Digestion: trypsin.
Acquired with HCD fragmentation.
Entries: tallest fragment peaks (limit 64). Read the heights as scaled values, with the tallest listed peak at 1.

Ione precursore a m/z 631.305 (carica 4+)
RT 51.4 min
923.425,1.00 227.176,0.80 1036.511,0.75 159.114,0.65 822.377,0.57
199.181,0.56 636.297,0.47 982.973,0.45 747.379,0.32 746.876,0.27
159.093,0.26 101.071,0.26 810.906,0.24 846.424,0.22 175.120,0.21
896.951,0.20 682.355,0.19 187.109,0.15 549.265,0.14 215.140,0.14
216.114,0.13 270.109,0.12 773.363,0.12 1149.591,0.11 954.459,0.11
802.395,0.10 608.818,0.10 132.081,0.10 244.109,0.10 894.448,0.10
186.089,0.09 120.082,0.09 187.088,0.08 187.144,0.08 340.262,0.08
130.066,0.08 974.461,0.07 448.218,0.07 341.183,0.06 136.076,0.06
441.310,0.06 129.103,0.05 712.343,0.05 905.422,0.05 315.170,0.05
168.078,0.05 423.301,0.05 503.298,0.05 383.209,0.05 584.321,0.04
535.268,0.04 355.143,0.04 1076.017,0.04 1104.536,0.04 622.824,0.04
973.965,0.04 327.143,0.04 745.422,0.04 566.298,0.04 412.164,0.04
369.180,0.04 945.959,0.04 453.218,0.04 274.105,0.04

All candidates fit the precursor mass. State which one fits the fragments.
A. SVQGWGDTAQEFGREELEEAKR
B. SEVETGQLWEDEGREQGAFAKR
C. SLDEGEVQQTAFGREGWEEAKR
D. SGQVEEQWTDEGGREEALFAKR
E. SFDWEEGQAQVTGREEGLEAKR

Select A (SVQGWGDTAQEFGREELEEAKR).

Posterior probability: 0.99
Matched peaks:
ion	m/z
Imm-Q	101.071
Imm-F	120.082
Imm-W	159.093
a2	159.114
y1	175.120
b2	187.109
int GDT	274.105
b3	315.170
y4	503.298
y10^2	608.818
y11^2	682.355
y6	745.422
y12^2	746.876
y12^2 M+1	747.379
y13-NH3^2	802.395
y13^2	810.906
y14^2	846.424
y15^2	896.951
y16-NH3^2	945.959
y16^2	954.459
y17-H2O^2	973.965
y17-NH3^2	974.461
y17^2	982.973
y18^2	1076.017
y19^2	1104.536
Probably mixed in: ILITWSTGTDR, charge 2, m/z 631.84; its peaks: b2 227.176, b3 340.262, b4 441.310, y4 448.218, y5 549.265, y6 636.297, y7 822.377, y8 923.425, y9 1036.511, y10 1149.591